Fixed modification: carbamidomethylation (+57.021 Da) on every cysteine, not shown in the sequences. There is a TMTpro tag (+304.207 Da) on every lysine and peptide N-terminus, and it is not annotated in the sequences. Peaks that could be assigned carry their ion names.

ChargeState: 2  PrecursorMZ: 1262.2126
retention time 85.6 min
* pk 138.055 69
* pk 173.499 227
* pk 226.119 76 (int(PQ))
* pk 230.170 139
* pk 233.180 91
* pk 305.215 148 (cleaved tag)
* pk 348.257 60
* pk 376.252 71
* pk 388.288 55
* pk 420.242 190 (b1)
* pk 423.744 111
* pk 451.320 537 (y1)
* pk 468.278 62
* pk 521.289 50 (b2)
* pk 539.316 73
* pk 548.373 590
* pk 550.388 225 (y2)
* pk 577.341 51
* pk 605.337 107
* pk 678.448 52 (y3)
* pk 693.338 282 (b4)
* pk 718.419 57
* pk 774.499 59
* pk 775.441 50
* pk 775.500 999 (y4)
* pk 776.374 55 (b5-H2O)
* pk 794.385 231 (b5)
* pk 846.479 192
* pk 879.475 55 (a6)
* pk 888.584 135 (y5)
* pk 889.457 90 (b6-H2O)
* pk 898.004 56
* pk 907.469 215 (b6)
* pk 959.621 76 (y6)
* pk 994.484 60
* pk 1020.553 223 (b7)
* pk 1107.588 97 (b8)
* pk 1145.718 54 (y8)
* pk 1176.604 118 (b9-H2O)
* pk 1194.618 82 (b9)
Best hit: DTGDTILSSPSSVALPQVK - 0.99
Modified residues: only the fixed ones; Elemental formula: C98[13C]14H189N23[15N]4O37; Calculated monoisotopic mass: 2522.4089 Da; Precursor error: +0.7 ppm; Explained intensity: 65%; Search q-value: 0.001; Measured neutral mass: 2522.411 Da

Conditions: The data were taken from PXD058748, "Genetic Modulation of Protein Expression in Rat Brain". The sample was taken from Rattus norvegicus. Recorded for this sample: material: whole brain. Digest: trypsin. Instrument: Orbitrap Fusion (fragmentation by HCD).